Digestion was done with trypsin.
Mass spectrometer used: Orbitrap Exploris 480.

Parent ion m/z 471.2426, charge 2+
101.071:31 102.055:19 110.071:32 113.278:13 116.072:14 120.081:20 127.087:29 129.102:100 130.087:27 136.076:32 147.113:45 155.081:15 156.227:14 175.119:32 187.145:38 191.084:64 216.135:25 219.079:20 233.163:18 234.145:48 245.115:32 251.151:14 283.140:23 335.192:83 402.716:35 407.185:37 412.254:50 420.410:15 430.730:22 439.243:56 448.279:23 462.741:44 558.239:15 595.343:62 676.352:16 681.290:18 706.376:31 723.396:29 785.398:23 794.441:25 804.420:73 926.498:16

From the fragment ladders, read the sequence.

Precursor (2+) at m/z 471.2426: neutral mass 940.471 Da.

The y ions, taken from the C-terminus, build up from water plus a proton (19.018):
y1 147.113: +128.095 = K
y2 234.145: +87.032 = S
y3 335.192: +101.047 = T
y4 448.279: +113.087 = L/I
y5 595.343: +147.064 = F
y6 723.396: +128.053 = Q
y7 794.441: +71.045 = A
Subtract the last y ion from the whole peptide (MH+): 147.04 = M(+15.99)

The spectrum matches M[Oxidation]AQFITSK, whose calculated mass is 940.469 Da. Caveat: nothing in these steps tells L from I.

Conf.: 99%
Assigned peaks:
y1-H2O	129.10
y3	335.19
a2	191.08
y5	595.34
p-CH4SO 2+	439.24
y2	234.15
y1	147.11
imm Q	101.07
y6-NH3	706.38
y6	723.40
y1-NH3	130.09
y2-H2O	216.14
y7	794.44
y4	448.28
b3-CH4SO	283.14
b2	219.08
imm F	120.08
b2-CH4SO	155.08